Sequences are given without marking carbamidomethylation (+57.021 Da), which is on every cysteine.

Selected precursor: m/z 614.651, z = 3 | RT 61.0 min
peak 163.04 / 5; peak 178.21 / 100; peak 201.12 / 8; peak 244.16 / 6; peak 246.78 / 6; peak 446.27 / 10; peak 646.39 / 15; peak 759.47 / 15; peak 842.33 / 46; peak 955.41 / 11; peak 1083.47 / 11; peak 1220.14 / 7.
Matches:
1) REDYYDIQLSIK[GG]GK | very likely
Formula: C81H128N22O27; Theoretical neutral mass: 1840.9319 Da; Bond coverage: 5 of 13; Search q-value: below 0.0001
Identified fragments:
peak 163.04 / 5 (n/a); peak 178.21 / 100 (n/a); peak 201.12 / 8 (internal-LS); peak 244.16 / 6 (n/a); peak 246.78 / 6 (n/a); peak 446.27 / 10 (y3); peak 646.39 / 15 (y5); peak 759.47 / 15 (y6); peak 842.33 / 46 (b6); peak 955.41 / 11 (b7); peak 1083.47 / 11 (b8); peak 1220.14 / 7 (n/a).

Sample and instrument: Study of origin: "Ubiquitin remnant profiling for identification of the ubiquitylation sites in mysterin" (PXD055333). The sample was taken from Homo sapiens. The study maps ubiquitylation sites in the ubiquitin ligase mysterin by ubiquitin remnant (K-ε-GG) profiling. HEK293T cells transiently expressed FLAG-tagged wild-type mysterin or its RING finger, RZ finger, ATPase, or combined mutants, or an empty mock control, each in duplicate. Sample details: strain: HEK293T; material: cells; extract: K-ε-GG ubiquitin remnant peptide enrichment. Proteins were subjected to digestion with trypsin. MS instrument: Orbitrap Fusion Lumos | fragmentation: HCD.